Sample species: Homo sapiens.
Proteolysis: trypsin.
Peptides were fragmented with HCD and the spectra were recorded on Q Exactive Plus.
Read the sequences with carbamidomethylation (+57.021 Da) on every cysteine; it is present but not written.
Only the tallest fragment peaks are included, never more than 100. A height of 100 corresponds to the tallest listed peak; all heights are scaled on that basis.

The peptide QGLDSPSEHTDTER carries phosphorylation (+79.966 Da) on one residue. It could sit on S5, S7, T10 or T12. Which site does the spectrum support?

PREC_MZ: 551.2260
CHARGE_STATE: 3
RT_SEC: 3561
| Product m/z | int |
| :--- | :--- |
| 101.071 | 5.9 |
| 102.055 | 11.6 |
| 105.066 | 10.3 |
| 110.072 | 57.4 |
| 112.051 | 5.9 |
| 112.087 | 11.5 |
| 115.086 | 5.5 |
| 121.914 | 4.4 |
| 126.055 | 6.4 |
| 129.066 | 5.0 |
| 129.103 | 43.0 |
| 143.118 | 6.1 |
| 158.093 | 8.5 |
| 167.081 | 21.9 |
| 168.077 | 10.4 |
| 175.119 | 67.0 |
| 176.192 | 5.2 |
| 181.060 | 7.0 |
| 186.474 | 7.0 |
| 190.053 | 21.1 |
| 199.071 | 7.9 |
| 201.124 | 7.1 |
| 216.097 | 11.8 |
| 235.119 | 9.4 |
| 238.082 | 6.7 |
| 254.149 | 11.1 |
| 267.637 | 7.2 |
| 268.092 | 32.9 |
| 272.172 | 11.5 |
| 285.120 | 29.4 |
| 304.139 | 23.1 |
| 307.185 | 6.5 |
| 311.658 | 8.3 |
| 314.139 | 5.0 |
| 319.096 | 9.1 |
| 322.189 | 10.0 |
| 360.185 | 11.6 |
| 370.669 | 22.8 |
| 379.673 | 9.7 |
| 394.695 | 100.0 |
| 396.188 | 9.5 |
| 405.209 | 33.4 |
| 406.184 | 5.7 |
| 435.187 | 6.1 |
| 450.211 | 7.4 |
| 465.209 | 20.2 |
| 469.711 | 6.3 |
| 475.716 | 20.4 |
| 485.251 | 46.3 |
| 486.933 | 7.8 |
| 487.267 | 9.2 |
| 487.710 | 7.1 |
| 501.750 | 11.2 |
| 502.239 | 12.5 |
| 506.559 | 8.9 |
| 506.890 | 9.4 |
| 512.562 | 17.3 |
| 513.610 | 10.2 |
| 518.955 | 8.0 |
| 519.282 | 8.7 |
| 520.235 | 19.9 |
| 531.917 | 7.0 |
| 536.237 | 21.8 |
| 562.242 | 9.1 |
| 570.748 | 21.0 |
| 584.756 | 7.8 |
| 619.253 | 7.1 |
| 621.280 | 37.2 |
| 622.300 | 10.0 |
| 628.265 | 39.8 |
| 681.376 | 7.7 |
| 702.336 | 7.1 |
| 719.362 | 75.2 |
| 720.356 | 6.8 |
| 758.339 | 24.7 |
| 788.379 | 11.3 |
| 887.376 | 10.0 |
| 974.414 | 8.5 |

ion(s): y8++ at 487.710, y9++ at 536.237 and y8 at 974.414 | fits: S5 | does not fit: S7. The assignment to S5 agrees with y9++ at 536.237, y5 at 621.280 and y6 at 758.339, while the assignment to T10 does not. Take y3 at 405.209, y5 at 621.280 and y6 at 758.339: this evidence fits S5 and not T12. S5 is the site: QGLDS(+79.97)PSEHTDTER.

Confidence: 0.99
Ions assigned:
101.071 a1
102.055 imm E
110.072 imm H
112.087 imm R-NH3
158.093 a2
168.077 b2-H2O
175.119 y1
370.669 y6-H2O++
379.673 y6++
396.188 b4-H2O
405.209 y3
435.187 y7-H2O++
487.710 y8++
520.235 y4
536.237 y9++
570.748 y10-H3PO4++
621.280 y5
628.265 y11-H3PO4++
758.339 y6
887.376 y7
974.414 y8